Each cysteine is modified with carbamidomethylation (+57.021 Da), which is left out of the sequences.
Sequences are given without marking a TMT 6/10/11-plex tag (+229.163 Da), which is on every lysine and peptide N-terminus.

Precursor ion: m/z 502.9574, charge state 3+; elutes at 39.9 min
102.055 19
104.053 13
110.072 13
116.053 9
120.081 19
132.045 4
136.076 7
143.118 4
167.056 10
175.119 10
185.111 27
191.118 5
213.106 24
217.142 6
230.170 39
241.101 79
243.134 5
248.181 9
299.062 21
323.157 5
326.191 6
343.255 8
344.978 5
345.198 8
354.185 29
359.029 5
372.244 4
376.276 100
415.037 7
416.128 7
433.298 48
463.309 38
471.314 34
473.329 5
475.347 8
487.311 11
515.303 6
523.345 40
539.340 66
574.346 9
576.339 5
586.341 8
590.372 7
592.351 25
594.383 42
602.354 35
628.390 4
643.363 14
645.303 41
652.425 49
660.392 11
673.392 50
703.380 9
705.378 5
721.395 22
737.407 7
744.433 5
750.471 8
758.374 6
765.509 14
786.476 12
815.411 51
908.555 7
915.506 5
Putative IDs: {"LQMAIEESK": "near certain, 99%"}
Modified residues: only the fixed ones | Theoretical neutral mass: 1505.8529 Da | Error: -1.7 ppm | Intensity explained: 34% | Cleavages seen: 8 of 8 | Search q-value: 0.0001 | Protein match: Epsin-1 (Epn1, O88339) | Protein positions: 238-246 | Order not fixed by the main ion series: none
Fragment annotation: 376.28 -> y1; 463.31 -> y2; 592.35 -> y3; 721.40 -> y4; 343.26 -> b1; 471.31 -> b2; 602.35 -> b3; 673.39 -> b4; 786.48 -> b5; 574.35 -> y3-18; 703.38 -> y4-18; 102.06 -> imm. E; 104.05 -> imm. M; 230.17 -> cleaved tag

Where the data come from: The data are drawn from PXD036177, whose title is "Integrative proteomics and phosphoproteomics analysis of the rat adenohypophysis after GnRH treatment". The sample comes from Rattus norvegicus. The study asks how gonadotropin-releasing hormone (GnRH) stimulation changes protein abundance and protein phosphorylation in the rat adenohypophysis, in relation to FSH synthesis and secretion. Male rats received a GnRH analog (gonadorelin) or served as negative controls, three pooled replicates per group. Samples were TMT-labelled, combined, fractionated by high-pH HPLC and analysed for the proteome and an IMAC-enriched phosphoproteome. Adenohypophysis lysed in 8 M urea, reduced, alkylated, trypsin digested, TMT labelled, high-pH reverse-phase fractionated, IMAC phosphopeptide enrichment; EASY-nLC 1200 nanoLC coupled to Q Exactive HF-X, DDA, MaxQuant. The peptides result from digestion with trypsin. Fragmentation = HCD.